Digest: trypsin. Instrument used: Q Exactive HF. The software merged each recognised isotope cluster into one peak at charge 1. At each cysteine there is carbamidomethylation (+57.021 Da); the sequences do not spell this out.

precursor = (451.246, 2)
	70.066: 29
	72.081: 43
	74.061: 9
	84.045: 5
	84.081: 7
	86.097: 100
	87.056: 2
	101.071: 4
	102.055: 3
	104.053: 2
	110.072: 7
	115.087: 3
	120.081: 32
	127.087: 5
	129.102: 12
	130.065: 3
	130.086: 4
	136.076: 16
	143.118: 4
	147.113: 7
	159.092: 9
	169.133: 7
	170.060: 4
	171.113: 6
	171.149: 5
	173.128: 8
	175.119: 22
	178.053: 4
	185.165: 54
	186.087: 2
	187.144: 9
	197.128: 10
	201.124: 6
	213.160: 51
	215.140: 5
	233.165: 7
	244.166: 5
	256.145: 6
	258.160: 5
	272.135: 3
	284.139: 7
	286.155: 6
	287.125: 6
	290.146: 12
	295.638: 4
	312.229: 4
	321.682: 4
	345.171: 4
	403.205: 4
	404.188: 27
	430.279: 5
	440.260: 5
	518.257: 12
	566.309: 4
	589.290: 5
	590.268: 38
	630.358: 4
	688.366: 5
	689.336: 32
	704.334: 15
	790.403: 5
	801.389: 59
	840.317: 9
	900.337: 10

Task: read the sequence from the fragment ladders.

Neutral mass 900.477 Da (precursor m/z 451.246, 2+).

y series | from C-terminus | start H2O + H+ (19.018):
y1 175.119: +156.101 = R
y2 290.146: +115.027 = a gap consistent with D
y? 404.188: +114.042 = a gap consistent with N, or G + G
y? 590.268: +186.080 = W
y? 689.336: +99.068 = V
MH+ - last y ion: 212.15 = tentatively L/I + V, order unknown

Stepping through the b ions from the N-terminus, beginning from a proton (1.007):
b2 213.160: +212.153 = tentatively L/I + V, order unknown
b3 312.229: +99.069 = V

Result: [212.153]VW[114.042][115.027]R, incomplete where a mass is shown.

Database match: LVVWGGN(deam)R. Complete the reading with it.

212.153: LV, 212.152 by calculation
114.042: GG, 114.043 by calculation
115.027: N(deam), 115.027 by calculation
Peptide mass: 900.482 Da (calculated).

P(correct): 0.95
Peaks accounted for: 72.081 imm(V), 86.097 imm(L/I), 159.092 imm(W), 175.119 y1, 185.165 a2, 213.160 b2, 258.160 int. VW-28, 272.135 y2-18, 286.155 int. VW, 287.125 y5-17^2, 290.146 y2, 295.638 y5^2, 312.229 b3, 345.171 y6^2, 404.188 y4, 590.268 y5, 689.336 y6